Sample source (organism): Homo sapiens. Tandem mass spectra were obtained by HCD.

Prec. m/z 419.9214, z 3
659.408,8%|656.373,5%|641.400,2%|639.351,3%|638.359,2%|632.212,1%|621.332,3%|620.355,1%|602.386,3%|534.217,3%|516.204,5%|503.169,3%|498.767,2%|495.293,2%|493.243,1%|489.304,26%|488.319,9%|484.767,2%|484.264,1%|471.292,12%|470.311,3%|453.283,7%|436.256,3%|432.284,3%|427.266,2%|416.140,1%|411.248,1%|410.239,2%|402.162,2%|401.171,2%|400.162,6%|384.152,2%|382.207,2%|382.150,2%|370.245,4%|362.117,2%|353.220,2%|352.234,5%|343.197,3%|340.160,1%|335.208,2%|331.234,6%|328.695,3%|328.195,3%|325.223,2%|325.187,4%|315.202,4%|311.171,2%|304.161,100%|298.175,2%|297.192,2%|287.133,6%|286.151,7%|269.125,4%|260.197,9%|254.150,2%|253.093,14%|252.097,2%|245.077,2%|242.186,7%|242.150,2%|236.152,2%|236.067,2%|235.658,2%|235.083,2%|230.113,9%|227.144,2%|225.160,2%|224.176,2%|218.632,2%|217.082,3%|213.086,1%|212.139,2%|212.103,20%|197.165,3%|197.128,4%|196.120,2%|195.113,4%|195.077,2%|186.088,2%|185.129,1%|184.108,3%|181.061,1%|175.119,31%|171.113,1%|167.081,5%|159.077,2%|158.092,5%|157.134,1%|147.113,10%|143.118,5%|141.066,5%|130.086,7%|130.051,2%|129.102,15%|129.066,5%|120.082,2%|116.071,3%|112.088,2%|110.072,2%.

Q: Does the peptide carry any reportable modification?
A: Modifications to report: none.

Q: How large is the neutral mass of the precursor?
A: The value is 1256.742 Da, the product of (m/z − 1.00728) and 3.

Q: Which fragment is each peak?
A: 147.113: y1, 260.197: y2, 331.234: y3, 432.284: y4, 489.304: y5, 602.386: y6, 659.408: y7, 242.186: b2, 370.245: b3, 471.292: b4, 236.152: b4^2, 656.373: b6, 129.102: y1-18, 130.086: y1-17, 641.400: y7-18, 224.176: b2-18, 225.160: b2-17, 352.234: b3-18, 353.220: b3-17, 453.283: b4-18, 227.144: b4-18^2, 638.359: b6-18, 639.351: b6-17, 212.103: int. GTA-18, 230.113: int. GTA, 269.125: int. TQG-18, 287.133: int. TQG, 325.187: int. LQT-18, 343.197: int. LQT

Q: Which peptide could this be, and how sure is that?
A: KLQTQGLGTALK
Match confidence: near certain, 99%

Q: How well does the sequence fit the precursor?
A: Theoretical m/z = 419.9224, thus error = -2.3 ppm.

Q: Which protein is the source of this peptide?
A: ERO1-like protein alpha (ERO1A, Q96HE7), residues 402 to 413; the same sequence is also encoded elsewhere (other genes: 1).